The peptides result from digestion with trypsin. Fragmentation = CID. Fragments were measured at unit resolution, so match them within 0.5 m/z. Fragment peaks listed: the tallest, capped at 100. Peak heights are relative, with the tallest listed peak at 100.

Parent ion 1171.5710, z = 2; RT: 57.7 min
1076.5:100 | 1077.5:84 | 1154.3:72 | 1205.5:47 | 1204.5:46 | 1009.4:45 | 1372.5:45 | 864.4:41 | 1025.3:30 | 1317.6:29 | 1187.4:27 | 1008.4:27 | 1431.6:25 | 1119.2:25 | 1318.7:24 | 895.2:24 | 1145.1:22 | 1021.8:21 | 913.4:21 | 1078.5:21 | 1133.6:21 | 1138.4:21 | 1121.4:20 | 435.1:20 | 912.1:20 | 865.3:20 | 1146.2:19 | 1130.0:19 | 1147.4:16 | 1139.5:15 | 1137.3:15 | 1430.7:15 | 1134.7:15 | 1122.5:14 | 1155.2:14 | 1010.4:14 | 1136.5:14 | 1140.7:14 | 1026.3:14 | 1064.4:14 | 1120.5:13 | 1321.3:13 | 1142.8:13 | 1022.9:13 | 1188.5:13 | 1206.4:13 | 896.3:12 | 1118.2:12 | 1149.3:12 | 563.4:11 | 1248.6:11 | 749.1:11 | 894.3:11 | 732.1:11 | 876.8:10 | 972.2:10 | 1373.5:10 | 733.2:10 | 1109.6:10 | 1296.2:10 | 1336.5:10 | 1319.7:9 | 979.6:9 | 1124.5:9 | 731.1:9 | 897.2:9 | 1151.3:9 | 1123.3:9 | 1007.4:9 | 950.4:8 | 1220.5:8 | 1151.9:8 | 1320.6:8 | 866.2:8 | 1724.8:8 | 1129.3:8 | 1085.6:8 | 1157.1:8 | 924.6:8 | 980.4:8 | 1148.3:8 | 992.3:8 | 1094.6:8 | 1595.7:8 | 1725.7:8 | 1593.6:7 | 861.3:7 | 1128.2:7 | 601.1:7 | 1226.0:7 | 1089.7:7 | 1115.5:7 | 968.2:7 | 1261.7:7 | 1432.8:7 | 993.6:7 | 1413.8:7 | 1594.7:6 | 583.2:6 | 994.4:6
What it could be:
  GGE(+57.02)TSEMYLIQPDTSIKPYR: 35%
  GGETSE(+57.02)MYLIQPDTSIKPYR: 5%
  (+57.02)-GGETSEMYLIQPDTSIKPYR: 5%
  something unlisted: 55%
Observed mass: 2341.127 Da
Ions assigned (best match):
1076.5  y_9
1077.5  y_9 13C
1204.5  y_10
864.4  y_7
1025.3  b_9
1317.6  y_11
1318.7  y_11 13C
1138.4  b_10
435.1  y_3
912.1  b_8
865.3  y_7 13C
1139.5  b_10 13C
1430.7  y_12
1026.3  b_9 13C
563.4  y_4
749.1  b_7
894.3  b_8-18
1007.4  b_9-18
1724.8  y_14
1725.7  y_14 13C
1593.6  y_13
601.1  b_6-17
1413.8  y_12-17
1594.7  y_13 13C